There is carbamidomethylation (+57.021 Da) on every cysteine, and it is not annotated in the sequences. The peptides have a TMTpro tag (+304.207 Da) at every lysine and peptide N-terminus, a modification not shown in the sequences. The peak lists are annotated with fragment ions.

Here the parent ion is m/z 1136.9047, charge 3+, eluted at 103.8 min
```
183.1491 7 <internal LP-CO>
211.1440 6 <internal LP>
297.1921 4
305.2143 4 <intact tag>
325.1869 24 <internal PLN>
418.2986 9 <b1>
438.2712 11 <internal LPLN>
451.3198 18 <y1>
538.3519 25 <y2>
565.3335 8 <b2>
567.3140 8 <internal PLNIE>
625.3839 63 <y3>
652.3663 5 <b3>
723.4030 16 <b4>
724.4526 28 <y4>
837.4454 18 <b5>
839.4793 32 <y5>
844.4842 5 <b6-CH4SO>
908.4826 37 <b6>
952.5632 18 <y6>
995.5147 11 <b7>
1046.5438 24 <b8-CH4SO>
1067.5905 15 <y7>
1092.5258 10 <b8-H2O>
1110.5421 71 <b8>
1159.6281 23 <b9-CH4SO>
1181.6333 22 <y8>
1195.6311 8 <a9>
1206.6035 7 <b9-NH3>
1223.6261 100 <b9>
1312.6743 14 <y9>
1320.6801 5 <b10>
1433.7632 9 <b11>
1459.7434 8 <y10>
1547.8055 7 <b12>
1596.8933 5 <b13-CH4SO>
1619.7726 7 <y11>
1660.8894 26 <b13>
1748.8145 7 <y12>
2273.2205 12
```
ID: LM[Oxidation]SANASDLPLNIECFMNDLDVSSK
Probability correct: 99%
Formula: C133[13C]14H240N32[15N]4O49S3
Precursor error: +0.4 ppm
Matched intensity: 98%
Cleavages seen: 24 of 24
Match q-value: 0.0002
Source protein: Heat shock 70 kDa protein 4L (Hspa4l, F7F2F3)
Organism: Rattus norvegicus
Stretches of unproven order: none

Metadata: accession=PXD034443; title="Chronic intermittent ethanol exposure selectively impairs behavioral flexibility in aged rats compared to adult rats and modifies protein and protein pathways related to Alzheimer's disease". Species: Rattus norvegicus. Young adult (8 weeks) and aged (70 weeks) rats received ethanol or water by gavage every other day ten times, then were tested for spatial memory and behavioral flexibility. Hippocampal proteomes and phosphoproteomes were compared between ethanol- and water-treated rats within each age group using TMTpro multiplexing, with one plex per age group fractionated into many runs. Conditions of this sample: material: hippocampus; time: aged (70 weeks old at start); tmt mix: ethanol gavage and water gavage rats; fraction: 6. Proteins were proteolysed with trypsin. The instrument in this experiment was Q Exactive HF.